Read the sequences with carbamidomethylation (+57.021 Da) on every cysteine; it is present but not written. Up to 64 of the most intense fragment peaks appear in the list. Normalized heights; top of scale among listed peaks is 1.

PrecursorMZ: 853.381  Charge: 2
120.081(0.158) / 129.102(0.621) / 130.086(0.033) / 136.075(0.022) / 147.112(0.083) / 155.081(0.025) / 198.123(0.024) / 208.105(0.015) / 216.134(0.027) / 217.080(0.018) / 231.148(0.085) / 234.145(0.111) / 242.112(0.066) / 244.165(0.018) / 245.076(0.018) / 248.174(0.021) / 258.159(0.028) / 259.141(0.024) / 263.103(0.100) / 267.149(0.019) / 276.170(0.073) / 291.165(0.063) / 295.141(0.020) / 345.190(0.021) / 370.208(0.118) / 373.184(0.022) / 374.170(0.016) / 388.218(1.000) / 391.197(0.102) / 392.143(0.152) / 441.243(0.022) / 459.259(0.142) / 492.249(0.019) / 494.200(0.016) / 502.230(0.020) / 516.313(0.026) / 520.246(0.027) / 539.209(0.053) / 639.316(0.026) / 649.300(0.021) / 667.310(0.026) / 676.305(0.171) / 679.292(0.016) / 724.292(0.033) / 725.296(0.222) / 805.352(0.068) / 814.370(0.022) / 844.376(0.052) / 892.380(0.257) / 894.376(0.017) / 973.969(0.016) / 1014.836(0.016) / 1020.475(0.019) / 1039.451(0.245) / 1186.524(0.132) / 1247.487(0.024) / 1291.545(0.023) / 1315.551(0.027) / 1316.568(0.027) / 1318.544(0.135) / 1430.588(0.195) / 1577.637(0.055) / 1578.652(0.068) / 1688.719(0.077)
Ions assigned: [(129.102, "y1-H2O"), (120.081, "imm F"), (392.143, "b3"), (263.103, "b2"), (147.112, "y1"), (539.209, "b4"), (844.376, "precursor-H2O++"), (130.086, "y1-NH3"), (516.313, "y5"), (649.300, "y12-NH3++"), (502.230, "y10-NH3++"), (1020.475, "y10")]
First choice: FDEFFSEGCAPGSKK
Chance of being right: 75%

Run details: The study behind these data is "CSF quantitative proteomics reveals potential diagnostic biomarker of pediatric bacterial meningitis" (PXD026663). In terms of species, the sample is from Homo sapiens. Recorded for this sample: material: cerebrospinal fluid. Protein cleavage by trypsin. What were the spectra measured on? Q Exactive. Fragments with a clear isotope pattern were recalculated as singly charged ions.